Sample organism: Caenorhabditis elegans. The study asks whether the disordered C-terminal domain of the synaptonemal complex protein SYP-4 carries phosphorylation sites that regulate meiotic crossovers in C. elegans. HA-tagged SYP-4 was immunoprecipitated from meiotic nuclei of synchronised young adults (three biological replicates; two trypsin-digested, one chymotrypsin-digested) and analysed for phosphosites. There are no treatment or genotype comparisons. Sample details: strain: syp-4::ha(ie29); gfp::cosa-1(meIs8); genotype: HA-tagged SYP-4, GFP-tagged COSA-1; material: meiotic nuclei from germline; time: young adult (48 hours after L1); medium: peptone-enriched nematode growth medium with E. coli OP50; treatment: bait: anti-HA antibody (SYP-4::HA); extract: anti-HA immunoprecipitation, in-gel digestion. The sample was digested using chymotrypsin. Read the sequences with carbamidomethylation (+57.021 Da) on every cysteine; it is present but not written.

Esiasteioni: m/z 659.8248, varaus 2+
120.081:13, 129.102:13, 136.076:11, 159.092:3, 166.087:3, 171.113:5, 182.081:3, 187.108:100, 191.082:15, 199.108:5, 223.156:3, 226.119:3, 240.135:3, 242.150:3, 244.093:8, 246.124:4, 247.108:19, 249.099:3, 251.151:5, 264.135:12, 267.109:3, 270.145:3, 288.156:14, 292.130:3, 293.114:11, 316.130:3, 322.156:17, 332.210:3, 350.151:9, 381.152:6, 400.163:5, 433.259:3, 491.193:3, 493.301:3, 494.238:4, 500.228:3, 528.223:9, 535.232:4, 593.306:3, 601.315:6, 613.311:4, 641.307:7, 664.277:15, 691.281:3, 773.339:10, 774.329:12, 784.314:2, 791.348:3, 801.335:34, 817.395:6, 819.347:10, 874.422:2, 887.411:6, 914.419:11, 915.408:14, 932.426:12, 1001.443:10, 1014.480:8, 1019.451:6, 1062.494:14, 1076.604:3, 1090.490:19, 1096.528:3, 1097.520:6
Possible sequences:
  QYFNEHIVTPA 99%
Formula: C61H87N15O18
Calculated monoisotopic mass: 1317.6354 Da
Mass error: -0.2 ppm
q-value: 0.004
Measured neutral mass: 1317.635 Da
Cleavage: one end was not made by the enzyme
Order not fixed by the main ion series: Q1-Y2, F3-H6, P10-A11
Interpreted peaks:
120.081:13 <immonium F>, 129.102:13 <unknown>, 136.076:11 <immonium Y>, 159.092:3 <unknown>, 166.087:3 <unknown>, 171.113:5 <int TP-CO>, 182.081:3 <unknown>, 187.108:100 <y2>, 191.082:15 <unknown>, 199.108:5 <int TP>, 223.156:3 <int HI-CO>, 226.119:3 <unknown>, 240.135:3 <unknown>, 242.150:3 <unknown>, 244.093:8 <int NE>, 246.124:4 <unknown>, 247.108:19 <unknown>, 249.099:3 <int EH-H2O>, 251.151:5 <int HI>, 264.135:12 <a2>, 267.109:3 <int EH>, 270.145:3 <y3-H2O>, 288.156:14 <y3>, 292.130:3 <b2>, 293.114:11 <unknown>, 316.130:3 <unknown>, 322.156:17 <unknown>, 332.210:3 <unknown>, 350.151:9 <unknown>, 381.152:6 <int NEH>, 400.163:5 <unknown>, 433.259:3 <unknown>, 491.193:3 <unknown>, 493.301:3 <unknown>, 494.238:4 <int NEHI>, 500.228:3 <unknown>, 528.223:9 <int FNEH>, 535.232:4 <b4-H2O>, 593.306:3 <unknown>, 601.315:6 <unknown>, 613.311:4 <unknown>, 641.307:7 <unknown>, 664.277:15 <b5-H2O>, 691.281:3 <unknown>, 773.339:10 <unknown>, 774.329:12 <unknown>, 784.314:2 <unknown>, 791.348:3 <a6>, 801.335:34 <b6-H2O>, 817.395:6 <unknown>, 819.347:10 <b6>, 874.422:2 <unknown>, 887.411:6 <unknown>, 914.419:11 <b7-H2O>, 915.408:14 <b7-NH3>, 932.426:12 <b7>, 1001.443:10 <unknown>, 1014.480:8 <b8-NH3>, 1019.451:6 <unknown>, 1062.494:14 <unknown>, 1076.604:3 <unknown>, 1090.490:19 <unknown>, 1096.528:3 <unknown>, 1097.520:6 <unknown>